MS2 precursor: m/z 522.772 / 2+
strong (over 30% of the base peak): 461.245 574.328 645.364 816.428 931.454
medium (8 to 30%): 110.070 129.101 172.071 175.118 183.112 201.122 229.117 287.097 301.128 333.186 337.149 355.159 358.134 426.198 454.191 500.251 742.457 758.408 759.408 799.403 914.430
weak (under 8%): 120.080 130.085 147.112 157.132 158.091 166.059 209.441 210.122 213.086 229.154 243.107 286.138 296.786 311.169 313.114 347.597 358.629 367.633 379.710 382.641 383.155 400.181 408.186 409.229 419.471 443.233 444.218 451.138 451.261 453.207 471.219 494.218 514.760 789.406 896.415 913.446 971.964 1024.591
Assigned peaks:
mz,ion
175.118,y1 +R
333.186,y3 +SA
461.245,y4 +Q
574.328,y5 +L
645.364,y6 +A
759.408,y7 +N
816.428,y8 +G
931.454,y9 +N(deam)
229.117,b2 +IN(deam)
286.138,b3 +G
400.181,b4 +N
471.219,b5 +A
158.091,y1-NH3
443.233,y4-H2O
444.218,y4-NH3
913.446,y9-H2O
914.430,y9-NH3
383.155,b4-NH3
453.207,b5-H2O
454.191,b5-NH3
201.122,a2
172.071,internal-GN
243.107,internal-GNA
287.097,internal-N(deam)GN
358.134,internal-N(deam)GNA
Assignment: IN(deam)GNALQSAR
Reliability: 99%
PTMs: deamidation on N2 | Elemental formula: C42H73N15O16 | Calculated mass: 1043.5360 Da | Backbone bonds with an ion: 8 of 9 | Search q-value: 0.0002 | Neutral mass: 1043.529 Da

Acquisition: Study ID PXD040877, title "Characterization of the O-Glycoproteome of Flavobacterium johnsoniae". The biological material was derived from Flavobacterium johnsoniae UW101. The enzyme used for digestion was trypsin. Instrument = Orbitrap Fusion Lumos.